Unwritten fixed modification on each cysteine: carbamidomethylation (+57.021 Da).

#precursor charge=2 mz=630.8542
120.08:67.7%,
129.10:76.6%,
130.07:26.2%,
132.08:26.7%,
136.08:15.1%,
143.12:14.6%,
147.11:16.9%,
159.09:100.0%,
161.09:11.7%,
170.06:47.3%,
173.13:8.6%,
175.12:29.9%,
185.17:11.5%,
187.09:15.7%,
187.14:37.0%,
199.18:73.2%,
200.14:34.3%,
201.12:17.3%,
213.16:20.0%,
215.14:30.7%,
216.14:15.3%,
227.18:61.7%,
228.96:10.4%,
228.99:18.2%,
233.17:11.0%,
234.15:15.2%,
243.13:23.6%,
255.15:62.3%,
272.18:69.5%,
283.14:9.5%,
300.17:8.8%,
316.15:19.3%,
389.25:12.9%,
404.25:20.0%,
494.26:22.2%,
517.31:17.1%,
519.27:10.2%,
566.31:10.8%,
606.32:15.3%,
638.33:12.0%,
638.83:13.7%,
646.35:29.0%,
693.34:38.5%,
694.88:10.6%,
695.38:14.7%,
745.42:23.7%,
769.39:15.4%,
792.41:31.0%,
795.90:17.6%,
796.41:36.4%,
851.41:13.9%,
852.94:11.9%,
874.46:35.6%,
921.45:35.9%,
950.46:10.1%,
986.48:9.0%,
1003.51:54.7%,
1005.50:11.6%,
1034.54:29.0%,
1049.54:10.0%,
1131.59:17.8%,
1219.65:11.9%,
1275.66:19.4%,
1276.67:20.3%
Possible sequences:
1. ILIEVSSDGSLK (prob. 98%)
PTMs: none
Chemical formula: C55H97N13O20
Calculated mass: 1259.6973 Da
Mass error: -2.7 ppm
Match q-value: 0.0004
Precursor neutral mass: 1259.694 Da
Marked peaks: {"y1": 147.11, "y4": 404.25, "y5": 519.27, "y6": 606.32, "y7": 693.34, "y8": 792.41, "y9": 921.45, "y10": 1034.54, "b2": 227.18, "y1-H2O": 129.10, "a2": 199.18, "internal-EVS": 316.15}

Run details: Conditions of this sample: organism: Metallosphaera javensis; material: whole cells; treatment: none (host monoculture). The enzyme used for digestion was trypsin. Fragmentation was carried out by HCD, with Orbitrap Exploris 480 as the instrument.